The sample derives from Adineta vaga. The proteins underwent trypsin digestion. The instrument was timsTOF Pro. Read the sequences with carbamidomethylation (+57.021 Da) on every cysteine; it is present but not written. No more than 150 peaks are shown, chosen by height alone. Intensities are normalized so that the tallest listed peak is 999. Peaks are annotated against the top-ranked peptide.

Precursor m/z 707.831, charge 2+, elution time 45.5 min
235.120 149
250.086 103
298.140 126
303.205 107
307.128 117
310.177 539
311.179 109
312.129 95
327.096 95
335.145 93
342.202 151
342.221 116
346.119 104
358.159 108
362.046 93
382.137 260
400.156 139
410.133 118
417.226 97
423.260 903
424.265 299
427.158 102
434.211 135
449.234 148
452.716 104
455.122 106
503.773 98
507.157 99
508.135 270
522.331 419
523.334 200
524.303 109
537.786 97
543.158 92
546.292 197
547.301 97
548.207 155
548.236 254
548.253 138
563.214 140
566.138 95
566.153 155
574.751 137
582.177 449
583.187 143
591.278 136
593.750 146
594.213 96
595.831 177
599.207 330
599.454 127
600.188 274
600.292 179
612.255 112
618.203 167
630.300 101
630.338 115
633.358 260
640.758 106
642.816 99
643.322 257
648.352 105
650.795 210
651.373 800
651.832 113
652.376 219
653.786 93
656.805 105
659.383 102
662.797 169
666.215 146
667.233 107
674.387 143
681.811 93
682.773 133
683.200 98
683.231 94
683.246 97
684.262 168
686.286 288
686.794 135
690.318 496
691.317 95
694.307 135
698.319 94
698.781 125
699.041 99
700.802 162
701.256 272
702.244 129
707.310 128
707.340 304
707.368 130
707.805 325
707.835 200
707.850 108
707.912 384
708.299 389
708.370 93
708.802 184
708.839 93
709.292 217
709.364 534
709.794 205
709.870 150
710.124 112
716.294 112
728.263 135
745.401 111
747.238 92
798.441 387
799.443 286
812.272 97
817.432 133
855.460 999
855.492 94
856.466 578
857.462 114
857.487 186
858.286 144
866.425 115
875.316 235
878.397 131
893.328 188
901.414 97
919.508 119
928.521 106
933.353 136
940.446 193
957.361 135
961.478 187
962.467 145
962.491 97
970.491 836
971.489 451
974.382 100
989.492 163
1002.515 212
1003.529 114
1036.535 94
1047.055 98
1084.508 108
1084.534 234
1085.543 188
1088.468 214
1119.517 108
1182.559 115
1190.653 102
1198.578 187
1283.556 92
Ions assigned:
310.177 y2
423.260 y3
522.331 y4
651.373 y5
798.441 y6
855.460 y7
970.491 y8
1084.534 y9
1198.578 y10
893.328 b8
633.358 y5-H2O
591.278 y10-NH3(2+)
427.158 b4-H2O
599.207 b6-H2O
600.188 b6-NH3
875.316 b8-H2O
974.382 b9-H2O
707.835 precursor(2+)
342.202 EVI internal
311.179 y2 isotope
424.265 y3 isotope
523.334 y4 isotope
652.376 y5 isotope
799.443 y6 isotope
856.466 y7 isotope
857.462 y7 2nd isotope
971.489 y8 isotope
1085.543 y9 isotope
Peptide: ESNNDGFEVIYK (0.99)
Mods: none
Intensity explained: 35%
Residues whose order the peaks leave open: E1-S2, Y11-K12